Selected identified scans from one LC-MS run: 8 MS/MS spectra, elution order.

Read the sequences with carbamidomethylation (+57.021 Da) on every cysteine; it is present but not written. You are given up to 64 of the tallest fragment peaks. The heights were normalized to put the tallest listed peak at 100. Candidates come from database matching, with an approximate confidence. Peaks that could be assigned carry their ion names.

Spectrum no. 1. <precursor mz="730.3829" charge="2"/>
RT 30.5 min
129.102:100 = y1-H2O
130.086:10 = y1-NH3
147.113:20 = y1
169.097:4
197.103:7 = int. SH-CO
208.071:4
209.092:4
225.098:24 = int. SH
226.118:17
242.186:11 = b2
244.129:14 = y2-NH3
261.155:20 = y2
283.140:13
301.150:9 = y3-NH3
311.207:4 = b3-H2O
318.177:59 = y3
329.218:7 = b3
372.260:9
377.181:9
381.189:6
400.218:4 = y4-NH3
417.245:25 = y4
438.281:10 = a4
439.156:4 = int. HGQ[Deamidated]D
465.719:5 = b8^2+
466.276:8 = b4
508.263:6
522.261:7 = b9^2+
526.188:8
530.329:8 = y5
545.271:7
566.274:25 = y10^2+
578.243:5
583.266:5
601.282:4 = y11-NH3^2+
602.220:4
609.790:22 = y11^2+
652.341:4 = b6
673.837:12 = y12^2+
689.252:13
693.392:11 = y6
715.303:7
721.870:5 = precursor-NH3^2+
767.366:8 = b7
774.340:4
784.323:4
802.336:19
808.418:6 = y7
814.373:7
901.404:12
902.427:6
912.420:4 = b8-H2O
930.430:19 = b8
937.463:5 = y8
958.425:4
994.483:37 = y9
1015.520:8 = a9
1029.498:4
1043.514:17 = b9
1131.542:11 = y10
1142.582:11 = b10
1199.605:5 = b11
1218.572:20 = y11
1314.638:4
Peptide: LKSHGQ[Deamidated]DYLVGNK (very strong, 99%)
Elemental formula: C64H102N18O21
Calculated mass: 1458.7467 Da
Backbone bonds with an ion: 12 of 12

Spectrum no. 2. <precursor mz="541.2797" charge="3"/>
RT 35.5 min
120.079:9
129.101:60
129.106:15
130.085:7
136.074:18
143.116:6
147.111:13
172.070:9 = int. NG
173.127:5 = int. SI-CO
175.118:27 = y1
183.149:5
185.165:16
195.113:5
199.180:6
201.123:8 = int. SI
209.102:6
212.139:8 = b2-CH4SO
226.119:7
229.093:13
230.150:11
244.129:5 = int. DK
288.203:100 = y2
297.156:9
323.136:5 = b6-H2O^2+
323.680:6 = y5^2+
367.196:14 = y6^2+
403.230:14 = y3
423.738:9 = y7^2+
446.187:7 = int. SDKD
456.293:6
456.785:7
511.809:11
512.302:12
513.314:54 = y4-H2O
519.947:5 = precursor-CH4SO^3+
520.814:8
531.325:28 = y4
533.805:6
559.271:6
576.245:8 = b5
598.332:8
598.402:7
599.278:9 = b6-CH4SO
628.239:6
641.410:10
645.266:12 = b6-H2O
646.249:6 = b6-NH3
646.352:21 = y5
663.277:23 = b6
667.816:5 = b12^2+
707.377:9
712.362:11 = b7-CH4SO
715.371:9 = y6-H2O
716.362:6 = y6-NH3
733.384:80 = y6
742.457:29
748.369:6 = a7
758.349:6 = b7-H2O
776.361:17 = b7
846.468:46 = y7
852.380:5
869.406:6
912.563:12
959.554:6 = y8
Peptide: KM[Oxidation]ENGSILSDKDLR (very strong, 99%)
Elemental formula: C66H116N20O25S
Calculated mass: 1620.8141 Da
Backbone bonds with an ion: 9 of 13

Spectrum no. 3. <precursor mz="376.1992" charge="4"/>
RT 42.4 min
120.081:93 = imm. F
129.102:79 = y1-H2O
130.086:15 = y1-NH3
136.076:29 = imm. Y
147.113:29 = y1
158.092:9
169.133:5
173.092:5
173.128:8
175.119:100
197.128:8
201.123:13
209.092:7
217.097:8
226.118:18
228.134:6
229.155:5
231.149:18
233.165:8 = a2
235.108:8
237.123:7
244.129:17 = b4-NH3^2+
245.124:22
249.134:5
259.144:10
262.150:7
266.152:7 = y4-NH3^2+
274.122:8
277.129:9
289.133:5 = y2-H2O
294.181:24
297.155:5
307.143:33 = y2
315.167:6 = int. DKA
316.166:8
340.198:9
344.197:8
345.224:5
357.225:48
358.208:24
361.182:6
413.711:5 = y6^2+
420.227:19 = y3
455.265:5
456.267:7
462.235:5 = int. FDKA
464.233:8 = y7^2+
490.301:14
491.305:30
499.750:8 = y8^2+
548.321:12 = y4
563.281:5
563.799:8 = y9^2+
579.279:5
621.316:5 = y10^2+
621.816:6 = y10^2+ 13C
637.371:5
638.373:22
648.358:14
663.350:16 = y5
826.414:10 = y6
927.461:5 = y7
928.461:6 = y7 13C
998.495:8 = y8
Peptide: LFDKATYDKLCK (very strong, 99%)
Elemental formula: C68H108N16O20S
Calculated mass: 1500.7647 Da
Backbone bonds with an ion: 10 of 11

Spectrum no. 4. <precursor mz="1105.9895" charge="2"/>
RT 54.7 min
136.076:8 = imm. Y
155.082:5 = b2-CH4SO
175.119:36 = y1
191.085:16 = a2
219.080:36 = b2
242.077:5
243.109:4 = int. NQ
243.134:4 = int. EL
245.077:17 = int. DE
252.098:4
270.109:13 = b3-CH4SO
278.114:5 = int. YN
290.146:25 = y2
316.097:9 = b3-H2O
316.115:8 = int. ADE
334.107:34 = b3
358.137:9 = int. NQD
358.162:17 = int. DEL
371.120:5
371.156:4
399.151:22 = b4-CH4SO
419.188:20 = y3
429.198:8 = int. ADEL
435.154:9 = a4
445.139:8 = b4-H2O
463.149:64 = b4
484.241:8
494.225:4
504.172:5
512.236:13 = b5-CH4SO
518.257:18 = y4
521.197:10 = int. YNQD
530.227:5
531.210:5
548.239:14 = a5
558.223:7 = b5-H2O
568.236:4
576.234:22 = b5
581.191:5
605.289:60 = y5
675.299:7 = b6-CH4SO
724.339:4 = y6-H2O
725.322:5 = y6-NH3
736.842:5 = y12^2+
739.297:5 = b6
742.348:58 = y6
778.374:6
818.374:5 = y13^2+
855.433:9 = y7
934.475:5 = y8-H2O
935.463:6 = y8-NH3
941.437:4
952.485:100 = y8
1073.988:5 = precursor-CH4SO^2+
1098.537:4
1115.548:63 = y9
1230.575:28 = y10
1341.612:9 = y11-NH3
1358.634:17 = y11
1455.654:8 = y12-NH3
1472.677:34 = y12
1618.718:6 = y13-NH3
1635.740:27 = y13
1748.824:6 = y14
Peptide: M[Oxidation]ADELYNQDYPIHSVEDR (very strong, 99%)
Elemental formula: C94H139N25O35S
Calculated mass: 2209.9586 Da
Backbone bonds with an ion: 16 of 17

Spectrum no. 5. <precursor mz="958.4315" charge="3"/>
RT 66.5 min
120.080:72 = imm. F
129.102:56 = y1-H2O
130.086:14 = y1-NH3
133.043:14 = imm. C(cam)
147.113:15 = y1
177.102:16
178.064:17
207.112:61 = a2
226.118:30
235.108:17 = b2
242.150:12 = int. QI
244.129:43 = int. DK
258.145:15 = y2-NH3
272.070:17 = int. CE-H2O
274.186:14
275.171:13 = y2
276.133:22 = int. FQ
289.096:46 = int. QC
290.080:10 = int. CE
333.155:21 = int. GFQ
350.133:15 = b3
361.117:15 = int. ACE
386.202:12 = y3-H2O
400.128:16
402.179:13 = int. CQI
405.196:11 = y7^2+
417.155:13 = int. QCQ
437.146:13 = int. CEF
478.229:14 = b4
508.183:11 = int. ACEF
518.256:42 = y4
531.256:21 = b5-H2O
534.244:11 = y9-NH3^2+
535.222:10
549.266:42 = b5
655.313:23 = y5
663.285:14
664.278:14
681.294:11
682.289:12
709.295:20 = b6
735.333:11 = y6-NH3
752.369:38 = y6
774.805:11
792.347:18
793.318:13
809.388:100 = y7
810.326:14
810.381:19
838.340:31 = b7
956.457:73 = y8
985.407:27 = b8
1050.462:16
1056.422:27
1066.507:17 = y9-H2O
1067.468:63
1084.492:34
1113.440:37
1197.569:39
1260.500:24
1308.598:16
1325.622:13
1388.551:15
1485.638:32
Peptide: SFDKACEFAGFQCQIQFGPHNEQK (very strong, 99%)
Elemental formula: C126H181N35O39S2
Calculated mass: 2872.2697 Da
Backbone bonds with an ion: 14 of 23

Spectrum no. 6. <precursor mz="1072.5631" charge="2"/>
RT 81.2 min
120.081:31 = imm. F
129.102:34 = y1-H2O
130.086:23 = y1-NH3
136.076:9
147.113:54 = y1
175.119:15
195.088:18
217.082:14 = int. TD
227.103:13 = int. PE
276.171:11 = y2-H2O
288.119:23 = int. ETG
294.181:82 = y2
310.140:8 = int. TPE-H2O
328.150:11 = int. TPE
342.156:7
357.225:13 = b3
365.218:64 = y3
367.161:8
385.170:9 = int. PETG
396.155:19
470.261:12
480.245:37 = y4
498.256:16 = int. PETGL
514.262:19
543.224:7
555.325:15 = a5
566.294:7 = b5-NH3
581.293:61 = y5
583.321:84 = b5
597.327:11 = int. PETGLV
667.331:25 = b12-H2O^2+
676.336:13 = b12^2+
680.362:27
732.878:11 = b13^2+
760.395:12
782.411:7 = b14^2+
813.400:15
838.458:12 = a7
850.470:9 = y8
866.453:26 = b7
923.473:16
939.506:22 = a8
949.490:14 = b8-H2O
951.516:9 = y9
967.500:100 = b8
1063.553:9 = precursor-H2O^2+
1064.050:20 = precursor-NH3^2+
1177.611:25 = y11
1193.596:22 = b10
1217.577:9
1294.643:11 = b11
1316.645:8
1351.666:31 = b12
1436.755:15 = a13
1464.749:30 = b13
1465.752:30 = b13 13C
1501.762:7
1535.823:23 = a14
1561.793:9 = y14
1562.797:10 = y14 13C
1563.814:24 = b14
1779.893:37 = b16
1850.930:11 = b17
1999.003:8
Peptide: RLSPEPWTPETGLVTDAFK (very strong, 99%)
Elemental formula: C98H150N24O30
Calculated mass: 2143.0950 Da
Backbone bonds with an ion: 13 of 18

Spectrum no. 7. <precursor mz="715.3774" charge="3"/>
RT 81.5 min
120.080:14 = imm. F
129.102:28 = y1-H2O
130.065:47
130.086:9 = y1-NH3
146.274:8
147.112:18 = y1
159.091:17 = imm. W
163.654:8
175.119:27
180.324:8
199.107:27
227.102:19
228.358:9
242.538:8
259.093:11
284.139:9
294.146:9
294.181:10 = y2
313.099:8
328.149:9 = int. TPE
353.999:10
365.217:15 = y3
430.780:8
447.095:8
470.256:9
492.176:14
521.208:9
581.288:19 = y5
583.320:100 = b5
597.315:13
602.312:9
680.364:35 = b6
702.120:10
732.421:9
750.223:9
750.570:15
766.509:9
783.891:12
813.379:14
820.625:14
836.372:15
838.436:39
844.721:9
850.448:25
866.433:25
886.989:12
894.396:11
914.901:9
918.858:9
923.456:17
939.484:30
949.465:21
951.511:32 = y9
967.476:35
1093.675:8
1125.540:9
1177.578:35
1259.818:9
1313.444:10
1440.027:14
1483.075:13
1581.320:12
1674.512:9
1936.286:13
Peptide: RLSPEPWTPETGLVTDAFK (strong, 90%)
Elemental formula: C98H150N24O30
Calculated mass: 2143.0950 Da
Backbone bonds with an ion: 7 of 18

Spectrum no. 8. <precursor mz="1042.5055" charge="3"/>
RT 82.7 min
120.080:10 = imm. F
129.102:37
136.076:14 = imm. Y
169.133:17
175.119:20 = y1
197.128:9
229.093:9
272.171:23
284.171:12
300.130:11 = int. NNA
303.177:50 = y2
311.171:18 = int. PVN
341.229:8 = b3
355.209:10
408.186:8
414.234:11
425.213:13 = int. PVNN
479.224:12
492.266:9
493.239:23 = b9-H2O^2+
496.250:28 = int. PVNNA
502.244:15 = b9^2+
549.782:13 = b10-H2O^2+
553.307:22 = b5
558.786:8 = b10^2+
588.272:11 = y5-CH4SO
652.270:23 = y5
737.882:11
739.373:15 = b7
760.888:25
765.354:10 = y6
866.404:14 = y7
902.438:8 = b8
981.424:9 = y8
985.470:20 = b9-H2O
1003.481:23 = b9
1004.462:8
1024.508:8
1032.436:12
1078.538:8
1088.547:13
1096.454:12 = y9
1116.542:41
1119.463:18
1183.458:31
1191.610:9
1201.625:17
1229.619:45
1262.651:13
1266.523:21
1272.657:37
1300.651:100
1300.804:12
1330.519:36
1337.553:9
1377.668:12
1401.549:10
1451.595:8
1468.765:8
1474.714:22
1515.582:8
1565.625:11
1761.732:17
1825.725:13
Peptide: ALRPDGEYTLLAPVNNAFSDDTLSM[Oxidation]DQR (strong, 90%)
Elemental formula: C133H209N37O48S
Calculated mass: 3124.4771 Da
Backbone bonds with an ion: 13 of 27

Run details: The biological material was derived from Homo sapiens. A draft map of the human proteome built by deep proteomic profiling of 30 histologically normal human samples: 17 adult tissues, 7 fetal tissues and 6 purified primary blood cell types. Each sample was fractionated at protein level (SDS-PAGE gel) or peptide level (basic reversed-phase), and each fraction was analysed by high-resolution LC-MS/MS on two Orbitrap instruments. Conditions of this sample: clinical group: histologically normal; time: fetal; material: liver; extract: basic reversed-phase peptide fractionation; method: basic reversed-phase fractionation, LTQ Orbitrap Elite; fraction: 31. For these spectra the fragmentation method was HCD.